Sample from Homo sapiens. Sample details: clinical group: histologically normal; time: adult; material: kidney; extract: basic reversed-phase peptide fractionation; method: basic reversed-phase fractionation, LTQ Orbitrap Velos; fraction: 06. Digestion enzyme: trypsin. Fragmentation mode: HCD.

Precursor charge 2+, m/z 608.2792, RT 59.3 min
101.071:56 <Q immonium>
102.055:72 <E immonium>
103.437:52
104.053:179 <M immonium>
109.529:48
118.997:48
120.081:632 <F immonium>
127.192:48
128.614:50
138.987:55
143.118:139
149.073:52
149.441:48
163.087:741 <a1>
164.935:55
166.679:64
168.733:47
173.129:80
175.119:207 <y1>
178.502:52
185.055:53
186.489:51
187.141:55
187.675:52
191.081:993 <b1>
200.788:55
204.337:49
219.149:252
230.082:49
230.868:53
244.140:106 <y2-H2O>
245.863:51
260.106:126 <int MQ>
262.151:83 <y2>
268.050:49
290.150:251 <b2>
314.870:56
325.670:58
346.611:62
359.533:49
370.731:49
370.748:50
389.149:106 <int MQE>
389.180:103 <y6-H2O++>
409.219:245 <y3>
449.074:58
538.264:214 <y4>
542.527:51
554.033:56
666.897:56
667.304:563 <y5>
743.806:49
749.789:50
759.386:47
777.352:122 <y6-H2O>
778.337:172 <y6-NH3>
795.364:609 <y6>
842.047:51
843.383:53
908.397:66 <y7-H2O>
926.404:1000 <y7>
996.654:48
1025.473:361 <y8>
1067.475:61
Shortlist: {"[Carbamyl]-FVMQEEFSR": 0.99}
Modifications: carbamylation on the N-terminus | Molecular formula: C53H78N14O17S | Calculated mass: 1214.5390 Da | Precursor error: +4.0 ppm | Organism: Homo sapiens